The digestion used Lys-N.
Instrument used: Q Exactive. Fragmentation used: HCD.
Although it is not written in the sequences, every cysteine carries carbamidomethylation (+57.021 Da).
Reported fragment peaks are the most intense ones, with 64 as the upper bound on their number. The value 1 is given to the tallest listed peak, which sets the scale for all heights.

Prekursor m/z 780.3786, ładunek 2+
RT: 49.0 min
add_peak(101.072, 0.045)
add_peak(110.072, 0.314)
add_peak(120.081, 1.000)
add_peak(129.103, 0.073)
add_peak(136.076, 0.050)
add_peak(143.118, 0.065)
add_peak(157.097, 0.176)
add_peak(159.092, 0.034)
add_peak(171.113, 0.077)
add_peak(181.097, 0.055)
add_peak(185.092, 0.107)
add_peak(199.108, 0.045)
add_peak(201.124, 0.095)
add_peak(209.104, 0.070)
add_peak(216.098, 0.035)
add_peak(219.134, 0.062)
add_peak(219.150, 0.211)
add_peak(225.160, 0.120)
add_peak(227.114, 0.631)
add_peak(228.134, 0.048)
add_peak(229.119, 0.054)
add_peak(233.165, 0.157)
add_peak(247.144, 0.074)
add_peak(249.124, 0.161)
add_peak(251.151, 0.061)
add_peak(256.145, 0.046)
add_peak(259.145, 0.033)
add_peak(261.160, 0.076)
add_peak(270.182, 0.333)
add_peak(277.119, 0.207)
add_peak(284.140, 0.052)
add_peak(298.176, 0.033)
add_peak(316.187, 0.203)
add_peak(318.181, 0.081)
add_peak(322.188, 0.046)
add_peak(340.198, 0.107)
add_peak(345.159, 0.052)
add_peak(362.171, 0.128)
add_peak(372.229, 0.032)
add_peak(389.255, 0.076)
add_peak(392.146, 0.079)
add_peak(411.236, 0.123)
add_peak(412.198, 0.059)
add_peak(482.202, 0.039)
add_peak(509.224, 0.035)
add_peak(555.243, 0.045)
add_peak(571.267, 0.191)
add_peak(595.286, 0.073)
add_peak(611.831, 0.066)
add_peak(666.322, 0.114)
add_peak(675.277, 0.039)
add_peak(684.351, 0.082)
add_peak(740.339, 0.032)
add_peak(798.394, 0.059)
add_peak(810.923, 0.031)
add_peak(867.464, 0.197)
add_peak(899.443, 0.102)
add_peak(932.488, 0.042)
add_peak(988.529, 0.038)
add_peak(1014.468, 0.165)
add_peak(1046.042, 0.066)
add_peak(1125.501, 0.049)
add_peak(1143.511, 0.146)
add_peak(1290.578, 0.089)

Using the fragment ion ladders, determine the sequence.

The precursor sits at m/z 780.3786 with charge 2+, so the neutral mass is 1558.743 Da.

y-ion ladder, read starting at the C-terminus, from H2O plus a proton (19.018):
y2 227.114: +208.096 = a gap, perhaps A + H
y3 340.198: +113.084 = L/I
y4 411.236: +71.038 = A
y5 571.267: +160.031 = C(+57.02)
y6 684.351: +113.084 = L/I
y7 798.394: +114.043 = N
y8 899.443: +101.049 = T
y9 1014.468: +115.025 = D
y10 1143.511: +129.043 = E
y11 1290.578: +147.067 = F
From the last y ion to the intact peptide (MH+): 269.17 = a gap, perhaps L/I + R

b series | from N-terminus | start H+ (1.007):
b(n) 157.097: +156.090 = a gap, perhaps R, or G + V
b(n) 270.182: +113.085 = L/I

These singly charged ions give only part of the sequence: <gap 156.090>LFEDTNLCAL<gap 208.096>. L = Leu or Ile.

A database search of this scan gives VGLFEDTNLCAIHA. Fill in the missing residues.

The gap of 156.090 is VG, calculated 156.090.
The gap of 208.096 is HA, calculated 208.096.
Calculated mass 1558.745 Da; observed 1558.743 Da.

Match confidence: near certain
Annotation: [(120.081, "Imm-F"), (227.114, "y2"), (270.182, "b3"), (110.072, "Imm-H"), (277.119, "int. FE"), (571.267, "y5"), (157.097, "b2"), (1014.468, "y9"), (249.124, "int. FE-CO"), (233.165, "int. LF-CO"), (1143.511, "y10"), (411.236, "y4"), (340.198, "y3"), (899.443, "y8"), (1290.578, "y11"), (684.351, "y6"), (318.181, "int. GLF"), (392.146, "int. FED"), (171.113, "int. GL"), (261.160, "int. LF"), (129.103, "a2"), (209.104, "y2-H2O"), (143.118, "int. GL-CO"), (251.151, "int. IH"), (798.394, "y7"), (345.159, "int. LCA"), (1125.501, "y10-H2O"), (228.134, "int. NL"), (322.188, "y3-H2O"), (216.098, "int. TN")]